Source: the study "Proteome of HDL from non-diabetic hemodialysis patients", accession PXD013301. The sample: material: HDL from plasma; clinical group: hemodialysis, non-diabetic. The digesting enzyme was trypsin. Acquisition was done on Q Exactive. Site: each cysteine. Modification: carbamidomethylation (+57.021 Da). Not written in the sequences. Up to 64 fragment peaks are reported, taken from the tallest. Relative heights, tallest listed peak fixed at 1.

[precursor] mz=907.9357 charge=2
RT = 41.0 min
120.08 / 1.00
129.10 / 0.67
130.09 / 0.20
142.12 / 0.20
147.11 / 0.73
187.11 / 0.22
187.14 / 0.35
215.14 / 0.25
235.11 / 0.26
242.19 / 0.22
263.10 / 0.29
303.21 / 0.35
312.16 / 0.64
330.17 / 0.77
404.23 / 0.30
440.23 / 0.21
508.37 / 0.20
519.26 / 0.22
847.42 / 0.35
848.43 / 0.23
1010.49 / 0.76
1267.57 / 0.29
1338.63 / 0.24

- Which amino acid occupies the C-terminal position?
  That is lysine (K).

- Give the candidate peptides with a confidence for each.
  LTDFAEQYSIQDWAK (confidence 99%)

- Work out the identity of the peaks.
  147.11 [y1+] | 404.23 [y3+] | 519.26 [y4+] | 847.42 [y7+] | 1010.49 [y8+] | 1338.63 [y11+] | 215.14 [b2+] | 330.17 [b3+] | 129.10 [y1-H2O+] | 130.09 [y1-NH3+] | 312.16 [b3-H2O+] | 187.14 [a2+] | 235.11 [internal DF-CO] | 263.10 [internal DF] | 120.08 [imm(F)]

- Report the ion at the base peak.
  The peak at m/z 120.08 is imm(F): the immonium ion of phenylalanine.

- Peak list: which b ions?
  b2 and b3.

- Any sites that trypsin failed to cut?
  Missed sites: 0.

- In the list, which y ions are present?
  y1, y3, y4, y7, y8 and y11.